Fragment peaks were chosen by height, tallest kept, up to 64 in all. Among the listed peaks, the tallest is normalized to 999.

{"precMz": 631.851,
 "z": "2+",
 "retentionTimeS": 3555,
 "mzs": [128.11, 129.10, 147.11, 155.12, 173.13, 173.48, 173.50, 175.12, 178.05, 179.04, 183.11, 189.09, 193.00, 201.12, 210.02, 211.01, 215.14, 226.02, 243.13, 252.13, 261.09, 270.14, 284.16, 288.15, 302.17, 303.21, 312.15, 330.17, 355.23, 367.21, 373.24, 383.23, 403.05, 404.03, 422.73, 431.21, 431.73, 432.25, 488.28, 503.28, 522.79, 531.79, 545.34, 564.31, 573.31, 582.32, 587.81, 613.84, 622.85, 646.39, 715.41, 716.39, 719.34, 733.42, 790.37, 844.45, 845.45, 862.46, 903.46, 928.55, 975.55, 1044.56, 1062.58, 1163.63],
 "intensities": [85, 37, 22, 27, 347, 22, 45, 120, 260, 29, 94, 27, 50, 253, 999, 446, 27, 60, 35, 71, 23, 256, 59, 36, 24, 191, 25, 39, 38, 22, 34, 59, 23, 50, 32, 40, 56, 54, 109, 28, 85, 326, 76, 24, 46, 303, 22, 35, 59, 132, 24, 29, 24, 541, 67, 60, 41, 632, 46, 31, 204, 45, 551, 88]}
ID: VTSLESTLEKR, probability 0.99
Mods: none; Intensity explained: 66%; Bond coverage: 10 of 10; Observed mass: 1261.687 Da; Order not shown by the fragments: none
Peak identities:
175.12: y1 +R
303.21: y2 +K
432.25: y3 +E
545.34: y4 +L
646.39: y5 +T
733.42: y6 +S
367.21: y6²⁺
862.46: y7 +E
431.73: y7²⁺
975.55: y8 +L
488.28: y8²⁺
1062.58: y9 +S
531.79: y9²⁺
1163.63: y10 +T
582.32: y10²⁺
201.12: b2 +VT
288.15: b3 +S
715.41: y6-H2O
716.39: y6-NH3
844.45: y7-H2O
422.73: y7-H2O²⁺
1044.56: y9-H2O
522.79: y9-H2O²⁺
573.31: y10-H2O²⁺
183.11: b2-H2O
270.14: b3-H2O
383.23: b4-H2O
173.13: a2
622.85: precursor-H2O²⁺
189.09: int TS
215.14: int TL
243.13: int LE
284.16: int TSL-H2O
302.17: int TSL
312.15: int SLE-H2O
330.17: int SLE
431.21: int TSLE

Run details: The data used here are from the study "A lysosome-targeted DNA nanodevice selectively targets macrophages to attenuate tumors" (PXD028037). The analysed material came from Mus musculus. Peptides were generated by digestion with trypsin. How were the spectra acquired? On Orbitrap Fusion Lumos, using HCD.